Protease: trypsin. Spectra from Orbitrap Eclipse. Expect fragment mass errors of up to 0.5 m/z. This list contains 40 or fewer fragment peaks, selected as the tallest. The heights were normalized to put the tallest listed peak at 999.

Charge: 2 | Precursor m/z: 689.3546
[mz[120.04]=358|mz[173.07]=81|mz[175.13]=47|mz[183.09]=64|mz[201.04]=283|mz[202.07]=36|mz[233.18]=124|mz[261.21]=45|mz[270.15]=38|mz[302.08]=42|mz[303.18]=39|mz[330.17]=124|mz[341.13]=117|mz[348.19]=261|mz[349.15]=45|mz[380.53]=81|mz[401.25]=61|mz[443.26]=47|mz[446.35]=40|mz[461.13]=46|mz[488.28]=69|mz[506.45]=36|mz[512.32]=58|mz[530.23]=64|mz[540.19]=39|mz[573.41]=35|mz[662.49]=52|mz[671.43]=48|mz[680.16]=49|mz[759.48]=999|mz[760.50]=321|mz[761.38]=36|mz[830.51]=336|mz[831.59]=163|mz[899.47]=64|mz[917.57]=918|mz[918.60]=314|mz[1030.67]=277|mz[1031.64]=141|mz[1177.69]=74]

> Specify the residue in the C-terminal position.
Arginine, symbol R.

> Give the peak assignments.
ion	m/z
y1	175.13
y4	446.35
y6	662.49
y7	759.48
y7^2+	380.53
y8	830.51
y9	917.57
y10	1030.67
y11	1177.69
b2	201.04
b3	348.19
y9-H2O	899.47
b2-H2O	183.09
b3-H2O	330.17
b4-H2O	443.26
b5-H2O	530.23
a2	173.07
F immonium	120.04
y7 M+1	760.50
y8 M+1	831.59
y9 M+1	918.60
y10 M+1	1031.64

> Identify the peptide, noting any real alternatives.
EAFLSAPSESLAR, probability 99%